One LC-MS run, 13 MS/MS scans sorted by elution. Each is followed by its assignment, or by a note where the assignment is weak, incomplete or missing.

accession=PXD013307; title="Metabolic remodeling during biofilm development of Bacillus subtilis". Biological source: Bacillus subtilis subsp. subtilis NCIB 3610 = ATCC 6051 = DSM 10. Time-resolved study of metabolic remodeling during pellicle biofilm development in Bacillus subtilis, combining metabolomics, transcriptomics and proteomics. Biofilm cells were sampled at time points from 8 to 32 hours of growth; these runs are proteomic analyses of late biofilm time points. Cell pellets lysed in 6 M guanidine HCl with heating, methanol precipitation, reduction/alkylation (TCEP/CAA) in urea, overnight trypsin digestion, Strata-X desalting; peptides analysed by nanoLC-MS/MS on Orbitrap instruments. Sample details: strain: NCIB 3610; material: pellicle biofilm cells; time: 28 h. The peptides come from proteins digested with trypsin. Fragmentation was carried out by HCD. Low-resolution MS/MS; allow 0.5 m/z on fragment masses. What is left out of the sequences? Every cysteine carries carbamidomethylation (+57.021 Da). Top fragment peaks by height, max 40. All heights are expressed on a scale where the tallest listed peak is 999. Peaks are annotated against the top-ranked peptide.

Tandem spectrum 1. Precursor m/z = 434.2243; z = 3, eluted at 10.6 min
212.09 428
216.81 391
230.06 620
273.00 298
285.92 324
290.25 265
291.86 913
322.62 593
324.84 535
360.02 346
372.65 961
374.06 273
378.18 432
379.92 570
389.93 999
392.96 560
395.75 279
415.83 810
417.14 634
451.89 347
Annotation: none
Suggested sequence: no peptide assigned

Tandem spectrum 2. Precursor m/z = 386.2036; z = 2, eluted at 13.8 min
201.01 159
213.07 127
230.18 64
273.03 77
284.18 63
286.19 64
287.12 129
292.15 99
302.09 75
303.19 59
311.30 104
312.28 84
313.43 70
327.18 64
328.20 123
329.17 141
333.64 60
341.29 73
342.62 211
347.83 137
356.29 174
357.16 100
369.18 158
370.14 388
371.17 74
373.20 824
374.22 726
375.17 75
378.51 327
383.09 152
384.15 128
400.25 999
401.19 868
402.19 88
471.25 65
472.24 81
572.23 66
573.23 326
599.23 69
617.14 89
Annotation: none
Suggested sequence: no reliable match

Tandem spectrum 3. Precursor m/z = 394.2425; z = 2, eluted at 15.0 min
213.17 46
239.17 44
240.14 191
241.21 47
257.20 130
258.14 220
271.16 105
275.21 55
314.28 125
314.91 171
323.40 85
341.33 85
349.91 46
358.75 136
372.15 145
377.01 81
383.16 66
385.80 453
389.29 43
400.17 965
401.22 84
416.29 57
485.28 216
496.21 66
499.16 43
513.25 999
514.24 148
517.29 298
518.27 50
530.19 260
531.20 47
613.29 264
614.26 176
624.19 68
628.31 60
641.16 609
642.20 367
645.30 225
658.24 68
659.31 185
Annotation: y3 +LRK 416.29, y4 +T 517.29, y5 +Q 645.30, y5^2+ 323.40, y6^2+ +A 358.75, b3 +AAQ 271.16, b4 +T 372.15, b5 +L 485.28, b6 +R 641.16, y4-18 499.16, y5-17 628.31, b6-17 624.19, y4 isotope 518.27
Suggested sequence: AAQTLRK, probable

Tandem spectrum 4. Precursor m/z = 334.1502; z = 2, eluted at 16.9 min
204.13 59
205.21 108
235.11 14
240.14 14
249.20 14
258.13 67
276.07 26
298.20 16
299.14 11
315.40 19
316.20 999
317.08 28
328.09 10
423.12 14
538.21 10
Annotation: none
Suggested sequence: no confident match

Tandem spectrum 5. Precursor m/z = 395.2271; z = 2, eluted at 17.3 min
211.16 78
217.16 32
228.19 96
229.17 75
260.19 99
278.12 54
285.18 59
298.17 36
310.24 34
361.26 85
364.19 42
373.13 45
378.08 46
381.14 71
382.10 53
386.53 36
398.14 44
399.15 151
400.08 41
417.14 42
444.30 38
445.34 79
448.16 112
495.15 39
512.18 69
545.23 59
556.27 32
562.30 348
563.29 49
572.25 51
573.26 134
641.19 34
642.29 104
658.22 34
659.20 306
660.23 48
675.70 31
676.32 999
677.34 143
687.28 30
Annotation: y2 +IK 260.19, y3 +T 361.26, y4 +S 448.16, y5 +N 562.30, y6 +N 676.32, b2 +IN 228.19, b2-17 211.16, b5-18 512.18, y5 isotope 563.29, y6 isotope 677.34
Suggested sequence: INNSTIK, probable

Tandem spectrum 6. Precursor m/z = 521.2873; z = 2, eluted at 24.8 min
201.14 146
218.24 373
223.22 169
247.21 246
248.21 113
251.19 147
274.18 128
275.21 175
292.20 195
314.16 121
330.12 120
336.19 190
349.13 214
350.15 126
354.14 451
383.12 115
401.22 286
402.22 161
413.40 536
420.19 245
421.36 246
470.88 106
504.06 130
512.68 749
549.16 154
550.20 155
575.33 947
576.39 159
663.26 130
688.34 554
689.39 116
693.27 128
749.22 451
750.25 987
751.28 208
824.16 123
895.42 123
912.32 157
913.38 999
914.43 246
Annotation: y2 +AK 218.24, y4^2+ +QF 247.21, y5 +G 550.20, y6 +I 663.26, y7 +S 750.25, y8 +Y 913.38, b2 +KY 292.20, b5 +SIG 549.16, b7 +QF 824.16, b8 +A 895.42, y2-17 201.14, b2-18 274.18, b2-17 or b5^2+ 275.21, parent-18^2+ 512.68, y7 isotope 751.28, y8 isotope 914.43
Suggested sequence: KYSIGQFAK, probable or TDHISTVLR, outside chance

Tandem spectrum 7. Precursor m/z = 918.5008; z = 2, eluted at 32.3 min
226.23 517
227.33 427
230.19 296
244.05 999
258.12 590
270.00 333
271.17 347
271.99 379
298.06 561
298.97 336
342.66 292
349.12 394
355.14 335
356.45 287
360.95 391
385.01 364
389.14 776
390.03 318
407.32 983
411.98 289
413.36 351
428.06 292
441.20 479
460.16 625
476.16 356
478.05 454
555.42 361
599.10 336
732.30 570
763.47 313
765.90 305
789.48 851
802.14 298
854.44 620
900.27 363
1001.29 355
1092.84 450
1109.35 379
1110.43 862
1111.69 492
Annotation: none
Suggested sequence: not identified

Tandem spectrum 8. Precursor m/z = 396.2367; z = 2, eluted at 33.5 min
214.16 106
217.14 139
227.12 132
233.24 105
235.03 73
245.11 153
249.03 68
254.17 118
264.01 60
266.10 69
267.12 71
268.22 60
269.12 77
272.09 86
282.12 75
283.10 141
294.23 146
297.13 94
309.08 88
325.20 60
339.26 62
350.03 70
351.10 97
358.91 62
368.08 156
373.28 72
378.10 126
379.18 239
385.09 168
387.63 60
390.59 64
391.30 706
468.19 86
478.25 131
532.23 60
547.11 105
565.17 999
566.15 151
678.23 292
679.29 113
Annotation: y2 +FK 294.23, y3 +P 391.30, y4 +S 478.25, y5 +S 565.17, y5^2+ 283.10, y6 +I 678.23, b2 +LI 227.12, y5 isotope 566.15, y6 isotope 679.29
Suggested sequence: LISSPFK, probable

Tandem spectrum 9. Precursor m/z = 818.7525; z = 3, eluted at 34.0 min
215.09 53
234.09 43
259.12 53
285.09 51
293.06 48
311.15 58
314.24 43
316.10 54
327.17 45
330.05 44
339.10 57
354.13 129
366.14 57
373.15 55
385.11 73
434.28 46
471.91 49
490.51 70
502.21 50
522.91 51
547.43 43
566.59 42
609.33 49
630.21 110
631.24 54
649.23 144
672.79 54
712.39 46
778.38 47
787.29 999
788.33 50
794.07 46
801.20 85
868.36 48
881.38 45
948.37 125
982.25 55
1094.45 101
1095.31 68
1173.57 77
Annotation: none
Suggested sequence: not identified

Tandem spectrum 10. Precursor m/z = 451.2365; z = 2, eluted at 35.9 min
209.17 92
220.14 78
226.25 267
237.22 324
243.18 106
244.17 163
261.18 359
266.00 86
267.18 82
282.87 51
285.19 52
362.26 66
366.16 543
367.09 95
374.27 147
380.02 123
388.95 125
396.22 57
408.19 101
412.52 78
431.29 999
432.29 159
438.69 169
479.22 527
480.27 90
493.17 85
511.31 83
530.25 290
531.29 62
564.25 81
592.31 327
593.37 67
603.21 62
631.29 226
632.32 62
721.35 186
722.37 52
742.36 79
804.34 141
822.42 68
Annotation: none
Suggested sequence: none found

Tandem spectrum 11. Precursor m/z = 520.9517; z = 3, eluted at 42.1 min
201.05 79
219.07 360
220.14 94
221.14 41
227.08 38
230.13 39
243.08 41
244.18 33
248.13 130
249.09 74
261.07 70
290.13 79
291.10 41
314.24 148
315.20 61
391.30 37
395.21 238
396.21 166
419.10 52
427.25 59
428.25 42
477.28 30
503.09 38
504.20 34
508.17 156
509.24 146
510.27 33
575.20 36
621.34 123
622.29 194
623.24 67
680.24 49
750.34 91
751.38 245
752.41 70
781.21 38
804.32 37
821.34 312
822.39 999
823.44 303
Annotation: none
Suggested sequence: no reliable match

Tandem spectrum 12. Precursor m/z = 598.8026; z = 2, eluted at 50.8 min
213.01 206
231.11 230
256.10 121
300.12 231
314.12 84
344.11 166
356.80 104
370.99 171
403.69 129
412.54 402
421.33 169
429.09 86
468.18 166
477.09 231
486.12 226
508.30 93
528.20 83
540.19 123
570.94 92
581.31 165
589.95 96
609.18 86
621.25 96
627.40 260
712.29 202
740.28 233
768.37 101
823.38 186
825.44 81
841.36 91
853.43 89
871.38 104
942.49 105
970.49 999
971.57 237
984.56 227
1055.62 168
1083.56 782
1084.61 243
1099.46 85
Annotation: none
Suggested sequence: none found

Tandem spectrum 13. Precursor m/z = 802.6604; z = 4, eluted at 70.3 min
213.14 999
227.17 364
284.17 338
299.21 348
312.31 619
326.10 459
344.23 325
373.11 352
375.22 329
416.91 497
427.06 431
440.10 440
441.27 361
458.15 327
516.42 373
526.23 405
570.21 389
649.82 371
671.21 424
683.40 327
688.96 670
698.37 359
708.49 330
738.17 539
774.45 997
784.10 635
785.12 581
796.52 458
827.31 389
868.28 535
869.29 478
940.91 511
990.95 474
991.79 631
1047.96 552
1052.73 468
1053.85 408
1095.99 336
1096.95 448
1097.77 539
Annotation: none
Suggested sequence: no peptide assigned